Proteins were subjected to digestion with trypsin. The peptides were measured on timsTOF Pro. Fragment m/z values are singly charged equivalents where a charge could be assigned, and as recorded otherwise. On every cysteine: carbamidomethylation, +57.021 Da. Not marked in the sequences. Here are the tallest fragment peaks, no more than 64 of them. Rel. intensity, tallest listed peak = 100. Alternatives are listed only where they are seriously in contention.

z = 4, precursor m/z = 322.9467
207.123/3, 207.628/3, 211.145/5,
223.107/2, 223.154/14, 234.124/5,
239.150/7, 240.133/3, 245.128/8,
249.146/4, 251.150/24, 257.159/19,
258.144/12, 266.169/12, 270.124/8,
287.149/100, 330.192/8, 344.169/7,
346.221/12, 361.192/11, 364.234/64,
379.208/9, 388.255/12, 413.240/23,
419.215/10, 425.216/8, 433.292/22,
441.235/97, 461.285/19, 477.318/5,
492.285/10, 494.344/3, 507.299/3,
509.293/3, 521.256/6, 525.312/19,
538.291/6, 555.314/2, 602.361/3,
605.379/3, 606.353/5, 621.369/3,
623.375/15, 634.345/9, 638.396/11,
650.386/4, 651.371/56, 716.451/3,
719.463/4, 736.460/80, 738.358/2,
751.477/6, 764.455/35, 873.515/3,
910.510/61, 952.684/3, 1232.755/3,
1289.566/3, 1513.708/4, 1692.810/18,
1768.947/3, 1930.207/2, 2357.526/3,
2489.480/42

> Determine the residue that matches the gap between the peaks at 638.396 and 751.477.
That is a gap of 113.081, so it matches leucine or isoleucine (L/I) (residue mass 113.084).

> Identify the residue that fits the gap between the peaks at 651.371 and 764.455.
The spacing comes out at 113.084. That corresponds to leucine or isoleucine (L/I), residue mass 113.084.

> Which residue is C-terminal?
K = lysine.

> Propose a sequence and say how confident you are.
FRHPLLHIQK [near certain, 99%]

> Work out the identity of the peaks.
int. PL = 211.145, int. LH-CO = 223.154, int. LH = 251.150, y2-H2O = 257.159, y2-NH3 = 258.144, b2-NH3 = 287.149, int. LLH = 364.234, int. HIQ = 379.208, y3 = 388.255, a3 = 413.240, b3 = 441.235, int. HPLL = 461.285, int. LLHI = 477.318, y4-H2O = 507.299, b4-NH3 = 521.256, y4 = 525.312, b4 = 538.291, y5-NH3 = 621.369, a5 = 623.375, b5-NH3 = 634.345, y5 = 638.396, b5 = 651.371, a6 = 736.460, y6 = 751.477, b6 = 764.455

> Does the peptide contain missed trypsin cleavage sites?
Cleavage was missed after R2, for a total of 1.

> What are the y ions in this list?
y3, y4, y5 and y6.